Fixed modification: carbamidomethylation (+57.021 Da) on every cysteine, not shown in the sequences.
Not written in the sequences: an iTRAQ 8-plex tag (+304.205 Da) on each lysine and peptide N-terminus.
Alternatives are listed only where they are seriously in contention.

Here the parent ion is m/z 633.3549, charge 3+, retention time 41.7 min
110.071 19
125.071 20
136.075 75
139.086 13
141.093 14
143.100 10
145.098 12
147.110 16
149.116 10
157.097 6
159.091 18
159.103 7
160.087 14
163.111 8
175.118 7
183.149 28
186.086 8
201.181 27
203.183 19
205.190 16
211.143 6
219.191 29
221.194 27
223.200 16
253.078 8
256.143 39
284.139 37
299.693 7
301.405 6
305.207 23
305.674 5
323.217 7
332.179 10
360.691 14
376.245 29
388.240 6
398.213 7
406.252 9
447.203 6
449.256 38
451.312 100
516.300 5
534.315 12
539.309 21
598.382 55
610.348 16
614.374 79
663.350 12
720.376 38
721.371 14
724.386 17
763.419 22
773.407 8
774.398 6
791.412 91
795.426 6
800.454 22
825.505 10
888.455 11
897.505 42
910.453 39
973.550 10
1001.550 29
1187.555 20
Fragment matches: 136.075 imm Y; 159.091 imm W; 183.149 internal PL-CO; 211.143 internal PL; 256.143 internal PW-CO; 284.139 internal PW; 406.252 b1; 449.256 y4++; 451.312 y1; 516.300 b2-H2O; 534.315 b2; 614.374 y2; 663.350 b3; 720.376 b4; 763.419 a5; 773.407 b5-H2O; 791.412 b5; 800.454 y3; 888.455 b6; 897.505 y4; 973.550 a7; 1001.550 b7
Sequence: TQEGAPLPWYK
Certainty: 0.99
Not ruled out: none
Modifications: only the fixed ones
Formula: C75[13C]14H136N20[15N]2O23
Monoisotopic mass: 1897.0559 Da
Error: -6.9 ppm
Neutral mass: 1897.043 Da
Order taken from the database: none

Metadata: Species sampled: Penaeus vannamei. Protein cleavage by trypsin. The data come from Q Exactive HF.